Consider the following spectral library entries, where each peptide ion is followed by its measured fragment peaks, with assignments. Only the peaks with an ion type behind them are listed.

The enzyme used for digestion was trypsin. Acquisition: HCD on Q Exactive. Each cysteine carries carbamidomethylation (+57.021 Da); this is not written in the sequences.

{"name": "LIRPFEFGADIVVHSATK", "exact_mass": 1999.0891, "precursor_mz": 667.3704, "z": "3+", "ms2": [[147.113, 19, "y1"], [185.165, 12, "IV-CO internal"], [199.180, 19, "a2"], [201.123, 24, "DI-CO internal"], [205.097, 6, "FG internal"], [213.159, 6, "IV internal"], [217.133, 11, "PF-CO internal"], [225.098, 12, "HS internal"], [227.175, 6, "b2"], [229.118, 10, "DI internal"], [237.134, 11, "VH internal"], [244.092, 14, "GAD internal"], [245.128, 9, "PF internal"], [248.160, 10, "y2"], [272.147, 7, "y5^2"], [296.136, 7, "HSA internal"], [319.197, 9, "y3"], [321.682, 7, "y6^2"], [324.166, 5, "VHS internal"], [336.202, 7, "VVH internal"], [371.215, 7, "y7^2"], [374.171, 6, "PFE internal"], [378.723, 7, "b6^2"], [383.276, 22, "b3"], [391.160, 11, "FGAD internal"], [397.182, 6, "HSAT internal"], [406.229, 41, "y4"], [427.758, 6, "y8^2"], [476.261, 7, "y9-H2O^2"], [480.768, 19, "b8^2"], [516.287, 6, "b9^2"], [525.277, 11, "y5-H2O"], [543.288, 58, "y5"], [573.800, 12, "b10^2"], [624.346, 8, "y6-H2O"], [627.397, 10, "b5"], [642.356, 64, "y6"], [728.445, 10, "a6"], [741.424, 64, "y7"], [756.439, 63, "b6"], [854.508, 16, "y8"], [875.514, 7, "a7"], [903.508, 14, "b7"], [960.528, 28, "b8"], [969.536, 20, "y9"], [1003.569, 11, "a9"], [1031.566, 13, "b9"], [1097.595, 9, "y11"], [1146.593, 100, "b10"], [1259.678, 14, "b11"], [1358.745, 8, "b12"], [1457.819, 5, "b13"]]}
Posterior probability: 99%